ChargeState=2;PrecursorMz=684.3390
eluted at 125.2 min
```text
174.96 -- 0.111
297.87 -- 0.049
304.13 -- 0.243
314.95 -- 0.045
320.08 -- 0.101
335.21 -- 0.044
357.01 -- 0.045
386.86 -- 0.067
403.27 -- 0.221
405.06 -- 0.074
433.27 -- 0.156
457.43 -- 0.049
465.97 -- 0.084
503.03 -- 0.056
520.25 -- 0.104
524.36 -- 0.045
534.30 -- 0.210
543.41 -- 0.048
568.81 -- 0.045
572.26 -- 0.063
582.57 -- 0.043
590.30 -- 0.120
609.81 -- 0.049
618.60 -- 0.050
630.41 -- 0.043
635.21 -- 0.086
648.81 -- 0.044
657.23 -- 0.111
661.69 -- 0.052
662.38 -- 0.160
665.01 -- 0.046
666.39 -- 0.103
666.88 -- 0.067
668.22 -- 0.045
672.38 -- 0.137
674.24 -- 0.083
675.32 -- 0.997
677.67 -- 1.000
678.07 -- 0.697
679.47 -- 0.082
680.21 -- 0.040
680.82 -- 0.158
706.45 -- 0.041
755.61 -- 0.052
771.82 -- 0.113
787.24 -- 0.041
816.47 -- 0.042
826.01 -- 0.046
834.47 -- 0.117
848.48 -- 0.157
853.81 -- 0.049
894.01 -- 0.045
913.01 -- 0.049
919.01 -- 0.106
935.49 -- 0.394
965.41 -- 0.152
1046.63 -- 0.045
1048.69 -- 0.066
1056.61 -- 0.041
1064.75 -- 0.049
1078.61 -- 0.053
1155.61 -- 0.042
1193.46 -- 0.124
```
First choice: ATM(+15.99)ISWQMVER
Est. probability: 0.99
Mods: oxidation on M3 | Molecular formula: C58H94N16O18S2 | Theoretical neutral mass: 1366.6373 Da | Precursor error: +19.1 ppm | Matched intensity: 43% | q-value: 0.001 | From protein: Dehydrogenase (DSCO28_67890, A0A5K8A110) | Position in protein: 2-12 | Observed mass: 1366.663 Da | Stretches of unproven order: T2-M3
Assignments: y(2)+ (304.13) | b(3)+ (320.08) | y(3)+ (403.27) | b(4)+ (433.27) | b(5)+ (520.25) | y(4)+ (534.30) | y(10)++ (648.81) | y(5)+ (662.38) | precursor-H2O++ (675.32) | b(6)+ (706.45) | b(7)-H2O+ (816.47) | b(7)+ (834.47) | y(6)+ (848.48) | y(7)+ (935.49) | b(8)+ (965.41) | b(9)-H2O+ (1046.63) | y(8)+ (1048.69) | b(10)+ (1193.46)

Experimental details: Sample source (organism): Desulfosarcina variabilis str. Montpellier. Desulfosarcina variabilis 3be13, a sulfate-reducing bacterium, was grown on different organic substrates and analysed by shotgun proteomics. The design compares protein abundance across substrate adaptation conditions with biological replicates. Experimental condition: strain: 3be13; material: cell pellet. The protease used was trypsin. Mass spectrometer: Bruker Daltonics amaZon series. Fragment masses are of low resolution, good to about 0.5 m/z.